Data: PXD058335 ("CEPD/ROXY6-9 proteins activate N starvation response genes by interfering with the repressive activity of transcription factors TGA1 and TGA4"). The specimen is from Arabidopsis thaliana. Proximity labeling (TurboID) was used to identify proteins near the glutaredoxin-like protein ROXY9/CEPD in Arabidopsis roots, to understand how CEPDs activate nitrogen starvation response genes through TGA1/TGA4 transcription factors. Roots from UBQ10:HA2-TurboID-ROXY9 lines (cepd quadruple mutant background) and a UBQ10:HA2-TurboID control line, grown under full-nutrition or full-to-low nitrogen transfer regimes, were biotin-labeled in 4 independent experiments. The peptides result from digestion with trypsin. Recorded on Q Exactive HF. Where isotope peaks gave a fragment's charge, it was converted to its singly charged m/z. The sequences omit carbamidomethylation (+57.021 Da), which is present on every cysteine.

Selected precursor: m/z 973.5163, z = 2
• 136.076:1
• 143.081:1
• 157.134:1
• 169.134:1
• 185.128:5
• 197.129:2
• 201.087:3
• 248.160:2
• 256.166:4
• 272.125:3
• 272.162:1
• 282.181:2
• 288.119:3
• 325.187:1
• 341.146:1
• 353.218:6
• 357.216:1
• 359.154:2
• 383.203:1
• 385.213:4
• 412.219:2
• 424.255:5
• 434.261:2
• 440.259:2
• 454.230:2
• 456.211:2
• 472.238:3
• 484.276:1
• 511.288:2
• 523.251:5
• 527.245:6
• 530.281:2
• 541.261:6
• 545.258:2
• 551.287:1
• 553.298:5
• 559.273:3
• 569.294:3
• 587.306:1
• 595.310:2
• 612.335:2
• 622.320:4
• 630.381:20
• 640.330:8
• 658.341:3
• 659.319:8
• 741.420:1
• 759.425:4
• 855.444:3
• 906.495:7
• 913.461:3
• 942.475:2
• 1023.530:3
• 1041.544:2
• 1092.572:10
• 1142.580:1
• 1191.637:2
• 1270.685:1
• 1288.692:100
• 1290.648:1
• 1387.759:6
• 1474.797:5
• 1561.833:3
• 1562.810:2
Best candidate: LAAESSVPVWFEPVSVTK
Probability: 0.99
Precursor mass error: -0.8 ppm | Explained intensity: 75% | Bonds covered: 13 of 17 | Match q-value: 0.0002 | Observed mass: 1945.018 Da | Order taken from the database: L1-A2, P13-V14, S15-V16, T17-K18
Labelled peaks: y11 (1288.692), y6 (630.381), y9 (1092.572), b7-H2O (640.330), PVWFE internal (659.319), y8 (906.495), b6-H2O (541.261), y12 (1387.759), b2 (185.128), y13 (1474.797), b3 (256.166), y7 (759.425), b4 (385.213), b6 (559.273), y14 (1561.833), AES internal (288.119), AE internal (201.087), b5 (472.238), AAE internal (272.125), b7 (658.341), y4 (434.261), y10 (1191.637), b5-H2O (454.230), VP internal (197.129), AAES internal (359.154), y2 (248.160), PVSVT internal (484.276), y11-H2O (1270.685), a2 (157.134), a4 (357.216), y7-H2O (741.420), VP-CO internal (169.134), AA internal (143.081)